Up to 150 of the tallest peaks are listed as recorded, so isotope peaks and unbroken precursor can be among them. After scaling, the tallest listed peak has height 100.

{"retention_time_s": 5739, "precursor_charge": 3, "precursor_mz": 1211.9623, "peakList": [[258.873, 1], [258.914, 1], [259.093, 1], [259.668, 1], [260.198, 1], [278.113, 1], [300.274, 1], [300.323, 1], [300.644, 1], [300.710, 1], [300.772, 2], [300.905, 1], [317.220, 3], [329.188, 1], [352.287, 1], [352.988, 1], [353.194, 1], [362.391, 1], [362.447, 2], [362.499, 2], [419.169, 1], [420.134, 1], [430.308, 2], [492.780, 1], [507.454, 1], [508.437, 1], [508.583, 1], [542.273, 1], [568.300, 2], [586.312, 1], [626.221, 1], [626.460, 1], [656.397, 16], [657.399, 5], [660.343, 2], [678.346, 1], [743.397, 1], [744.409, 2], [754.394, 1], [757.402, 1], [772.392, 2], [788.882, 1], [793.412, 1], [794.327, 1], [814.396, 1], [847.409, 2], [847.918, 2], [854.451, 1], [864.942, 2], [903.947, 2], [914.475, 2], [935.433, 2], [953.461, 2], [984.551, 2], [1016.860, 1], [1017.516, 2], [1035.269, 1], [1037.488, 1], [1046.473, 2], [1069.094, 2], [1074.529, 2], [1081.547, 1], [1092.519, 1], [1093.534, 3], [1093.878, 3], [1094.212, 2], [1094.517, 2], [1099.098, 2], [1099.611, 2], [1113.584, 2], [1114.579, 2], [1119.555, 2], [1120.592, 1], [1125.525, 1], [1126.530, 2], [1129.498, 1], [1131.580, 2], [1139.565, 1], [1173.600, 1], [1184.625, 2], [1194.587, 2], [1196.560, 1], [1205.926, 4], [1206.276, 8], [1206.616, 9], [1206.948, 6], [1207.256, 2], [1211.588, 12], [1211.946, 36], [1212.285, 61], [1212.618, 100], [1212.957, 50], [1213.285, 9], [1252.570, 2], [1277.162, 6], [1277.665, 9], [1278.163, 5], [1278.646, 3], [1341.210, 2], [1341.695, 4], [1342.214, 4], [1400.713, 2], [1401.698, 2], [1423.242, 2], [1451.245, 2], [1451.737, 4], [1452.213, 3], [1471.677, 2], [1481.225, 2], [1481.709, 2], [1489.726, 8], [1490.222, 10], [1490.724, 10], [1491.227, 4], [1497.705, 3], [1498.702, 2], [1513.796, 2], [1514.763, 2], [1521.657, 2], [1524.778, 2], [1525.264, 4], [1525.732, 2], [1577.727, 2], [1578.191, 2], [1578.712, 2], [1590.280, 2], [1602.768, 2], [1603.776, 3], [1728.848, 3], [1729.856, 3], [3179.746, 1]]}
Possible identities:
1) ELLTEFGYKGEETPVIVGSALCALEGRDPELGLK | 90%
Theoretical neutral mass: 3632.8648 Da; Precursor mass error: +0.1 ppm; Backbone bonds with an ion: 16 of 33; Organism: Homo sapiens; Order not shown by the fragments: E1-E5, G7-Y8, G10-T13, P14-V15, G18-A20, C22-L24, G26-D28, P29-E30, L33-K34
Identified fragments:
260.198 → y2 +LK
317.220 → y3 +G
430.308 → y4 +L
656.397 → y6 +PE
984.551 → y9 +GRD
492.780 → y9²⁺
1113.584 → y10 +E
1400.713 → y13 +CAL
1513.796 → y14 +L
757.402 → y14²⁺
864.942 → y17²⁺ +GSA
914.475 → y18²⁺ +V
1069.094 → y21²⁺ +PVI
1277.162 → y25²⁺
1341.210 → y26²⁺ +K
1451.245 → y28²⁺ +GY
1524.778 → y29²⁺ +F
586.312 → b5
953.461 → b8 +FGY
1081.547 → b9 +K
1497.705 → b13
847.409 → b15²⁺ +PV
903.947 → b16²⁺ +I
1489.726 → b28²⁺
1602.768 → b30²⁺ +PE
754.394 → y7-NH3
568.300 → b5-H2O
772.392 → b7-H2O
935.433 → b8-H2O
1577.727 → b14-NH3
788.882 → b14-H2O²⁺
1423.242 → b27-H2O²⁺
1481.225 → b28-NH3²⁺
1206.276 → parent-NH3³⁺
259.093 → int. EE
657.399 → y6 isotope
847.918 → b15²⁺ isotope
1114.579 → y10 isotope
1206.616 → parent-NH3³⁺ isotope
1206.948 → parent-NH3³⁺ 2nd isotope
1277.665 → y25²⁺ isotope
1278.163 → y25²⁺ 2nd isotope
1451.737 → y28²⁺ isotope
1490.222 → b28²⁺ isotope
1490.724 → b28²⁺ 2nd isotope
1491.227 → b28²⁺ 3rd isotope
1498.702 → b13 isotope

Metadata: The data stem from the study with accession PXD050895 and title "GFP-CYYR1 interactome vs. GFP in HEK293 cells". The biological source of the sample is Homo sapiens. The sample: strain: HEK293; material: cell lysate; extract: GFP-Trap affinity pull-down. The proteins were cleaved with trypsin. Fragmentation: HCD; instrument: Q Exactive HF-X.